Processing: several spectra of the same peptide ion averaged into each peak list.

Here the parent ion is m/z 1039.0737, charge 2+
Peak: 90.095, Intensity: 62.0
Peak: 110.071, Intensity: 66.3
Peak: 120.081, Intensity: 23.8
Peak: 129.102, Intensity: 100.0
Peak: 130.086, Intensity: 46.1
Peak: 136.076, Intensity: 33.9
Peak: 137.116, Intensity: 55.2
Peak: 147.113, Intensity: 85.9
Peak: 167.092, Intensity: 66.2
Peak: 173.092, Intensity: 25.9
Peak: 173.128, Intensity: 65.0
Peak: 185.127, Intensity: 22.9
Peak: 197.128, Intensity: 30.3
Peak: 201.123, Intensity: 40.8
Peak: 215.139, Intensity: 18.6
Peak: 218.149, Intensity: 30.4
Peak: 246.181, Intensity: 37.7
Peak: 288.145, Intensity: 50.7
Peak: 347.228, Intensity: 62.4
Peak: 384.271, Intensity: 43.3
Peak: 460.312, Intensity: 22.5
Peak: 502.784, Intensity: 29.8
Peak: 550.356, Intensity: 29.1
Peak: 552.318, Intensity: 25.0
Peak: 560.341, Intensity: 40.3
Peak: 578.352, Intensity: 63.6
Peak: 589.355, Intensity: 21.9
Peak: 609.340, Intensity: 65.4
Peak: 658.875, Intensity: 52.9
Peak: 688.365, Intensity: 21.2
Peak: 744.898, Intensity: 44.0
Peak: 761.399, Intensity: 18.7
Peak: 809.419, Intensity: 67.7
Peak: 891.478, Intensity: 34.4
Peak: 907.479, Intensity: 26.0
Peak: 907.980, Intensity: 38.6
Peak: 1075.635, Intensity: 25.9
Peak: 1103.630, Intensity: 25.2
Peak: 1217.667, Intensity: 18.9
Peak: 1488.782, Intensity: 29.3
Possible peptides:
- RVKH[+57.0215]PSEIVNVGDEITVK - high
- RVK[+57.0215]HPSEIVNVGDEITVK - very low
Positional isomers that this scan does not fully resolve.
Explained intensity: 75%
Stretches of unproven order: R1-K3, P5-E7, I8-V9, G12-D13
Annotation (top candidate):
imm H 110.07
y1-H2O 129.10
y1-NH3 130.09
y1 147.11
internal TV-CO 173.13
internal IT-H2O 197.13
internal TV 201.12
internal IT 215.14
y2 246.18
y3 347.23
b3 384.27
y4 460.31
a4 550.36
b9²⁺ 552.32
b4-H2O 560.34
b4 578.35
y5 589.36
b10²⁺ 609.34
b11²⁺ 658.88
b13²⁺ 744.90
y7 761.40
b14²⁺ 809.42
b7 891.48
b16-H2O²⁺ 907.48
b16-NH3²⁺ 907.98
a9 1075.64
b9 1103.63
b10 1217.67
b13 1488.78

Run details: This one is from Escherichia coli. Fragment ions were generated by HCD.